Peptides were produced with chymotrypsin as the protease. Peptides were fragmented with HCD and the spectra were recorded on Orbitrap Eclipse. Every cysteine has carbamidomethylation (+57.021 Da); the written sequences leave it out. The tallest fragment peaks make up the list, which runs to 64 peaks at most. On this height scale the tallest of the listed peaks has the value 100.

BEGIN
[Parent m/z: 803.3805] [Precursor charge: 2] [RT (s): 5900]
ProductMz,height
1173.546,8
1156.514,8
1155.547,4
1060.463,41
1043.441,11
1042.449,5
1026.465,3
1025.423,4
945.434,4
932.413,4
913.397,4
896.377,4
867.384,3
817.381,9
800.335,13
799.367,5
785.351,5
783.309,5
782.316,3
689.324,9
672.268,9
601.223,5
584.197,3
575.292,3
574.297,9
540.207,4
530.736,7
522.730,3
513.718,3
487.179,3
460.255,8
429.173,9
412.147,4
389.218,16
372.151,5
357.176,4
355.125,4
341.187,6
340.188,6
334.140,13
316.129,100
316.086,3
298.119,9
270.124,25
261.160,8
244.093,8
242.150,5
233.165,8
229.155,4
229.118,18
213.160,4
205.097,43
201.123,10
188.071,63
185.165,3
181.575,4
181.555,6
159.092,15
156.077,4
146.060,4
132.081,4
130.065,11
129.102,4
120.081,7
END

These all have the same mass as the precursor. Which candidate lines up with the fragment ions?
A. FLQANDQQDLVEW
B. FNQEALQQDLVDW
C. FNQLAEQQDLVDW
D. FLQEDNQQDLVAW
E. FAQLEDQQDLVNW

Candidate A: FLQANDQQDLVEW. Looking at matched b and y ions, we get 11 for A, 1 for B, 2 for C, 3 for D and 2 for E.

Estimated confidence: confident, 99%
Ion assignments:
imm(F): 120.08
imm(W): 159.09
internal LV-CO: 185.17
internal DL-CO: 201.12
y1: 205.10
internal LV: 213.16
internal DL: 229.12
a2: 233.17
internal LQ: 242.15
internal DQ: 244.09
b2: 261.16
y2-H2O: 316.13
y2: 334.14
internal QDL: 357.18
internal DQQ: 372.15
b3: 389.22
internal QAND: 429.17
b4: 460.26
internal DQQD: 487.18
b5: 574.30
b6: 689.32
b7-H2O: 799.37
b7: 817.38
b8: 945.43
b9-H2O: 1042.45
b9-NH3: 1043.44
b9: 1060.46
b10-H2O: 1155.55
b10-NH3: 1156.51
b10: 1173.55